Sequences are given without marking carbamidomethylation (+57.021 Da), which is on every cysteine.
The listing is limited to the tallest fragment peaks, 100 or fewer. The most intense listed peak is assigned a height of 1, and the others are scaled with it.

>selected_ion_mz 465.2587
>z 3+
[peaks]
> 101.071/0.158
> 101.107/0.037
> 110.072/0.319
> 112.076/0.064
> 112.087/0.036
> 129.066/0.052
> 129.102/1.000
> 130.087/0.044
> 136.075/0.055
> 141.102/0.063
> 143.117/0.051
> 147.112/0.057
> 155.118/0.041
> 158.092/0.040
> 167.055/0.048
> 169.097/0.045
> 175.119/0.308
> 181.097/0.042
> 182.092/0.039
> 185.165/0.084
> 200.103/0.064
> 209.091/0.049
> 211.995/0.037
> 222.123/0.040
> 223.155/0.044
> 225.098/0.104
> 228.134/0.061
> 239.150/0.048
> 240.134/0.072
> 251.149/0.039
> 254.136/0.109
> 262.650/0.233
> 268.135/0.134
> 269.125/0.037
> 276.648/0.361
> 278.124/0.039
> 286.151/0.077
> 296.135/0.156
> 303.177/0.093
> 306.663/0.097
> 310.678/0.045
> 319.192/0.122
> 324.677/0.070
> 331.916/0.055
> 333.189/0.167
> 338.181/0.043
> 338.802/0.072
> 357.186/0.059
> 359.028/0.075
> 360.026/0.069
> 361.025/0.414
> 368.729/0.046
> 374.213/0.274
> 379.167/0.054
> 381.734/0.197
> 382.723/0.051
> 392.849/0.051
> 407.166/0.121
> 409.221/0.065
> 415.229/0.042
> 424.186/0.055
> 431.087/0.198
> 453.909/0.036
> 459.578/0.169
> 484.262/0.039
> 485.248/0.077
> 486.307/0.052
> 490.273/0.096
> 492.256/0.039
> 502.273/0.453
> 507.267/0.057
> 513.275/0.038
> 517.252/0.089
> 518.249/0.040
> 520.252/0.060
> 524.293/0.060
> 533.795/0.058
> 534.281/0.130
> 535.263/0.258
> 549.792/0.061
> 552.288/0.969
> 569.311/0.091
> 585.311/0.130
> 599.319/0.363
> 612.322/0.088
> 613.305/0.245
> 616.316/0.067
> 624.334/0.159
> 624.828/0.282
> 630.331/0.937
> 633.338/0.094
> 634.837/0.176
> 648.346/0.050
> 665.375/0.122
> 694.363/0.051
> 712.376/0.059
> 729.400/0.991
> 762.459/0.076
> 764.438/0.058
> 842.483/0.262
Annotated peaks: y1 175.119, y2 303.177, y3 374.213, y4 502.273, y5 630.331, y6 729.400, y7 842.483, y8++ 490.273, y9++ 533.795, y10++ 569.311, y11++ 633.338, b4 415.229, b5 552.288, b5++ 276.648, b6 665.375, b6++ 333.189, b7 764.438, b7++ 382.723, y1-NH3 158.092, y2-NH3 286.151, y3-NH3 357.186, y4-H2O 484.262, y4-NH3 485.248, y5-NH3 613.305, y6-NH3 712.376, y11-H2O++ 624.334, y11-NH3++ 624.828, b2-H2O 239.150, b2-NH3 240.134, b5-H2O 534.281, b5-NH3 535.263, b5-NH3++ 268.135, b6-NH3 648.346, b6-NH3++ 324.677, a1 101.107, a5 524.293, QA internal 200.103, HI-CO internal 223.155, SH internal 225.098, VQ internal 228.134, HI internal 251.149, ASH-H2O internal 278.124, ASH internal 296.135, SHI internal 338.181, ASHI internal 409.221, imm Q 101.071, imm H 110.072, imm R-NH3 112.087
Putative IDs:
1. KQASHIVQQAQR (99%)
Formula: C58H100N22O18
Calculated monoisotopic mass: 1392.7586 Da
Mass error: -3.1 ppm
Intensity explained: 61%
Backbone bonds with an ion: 11 of 11
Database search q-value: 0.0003
From protein: Pleckstrin homology-like domain family B member 2 (Phldb2, Q8K1N2)
Position in protein: 766-777
Species: Mus musculus
Measured neutral mass: 1392.754 Da
Residues whose order the peaks leave open: none

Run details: The sample material stems from Mus musculus. The digesting enzyme was trypsin. The instrument used was Q Exactive.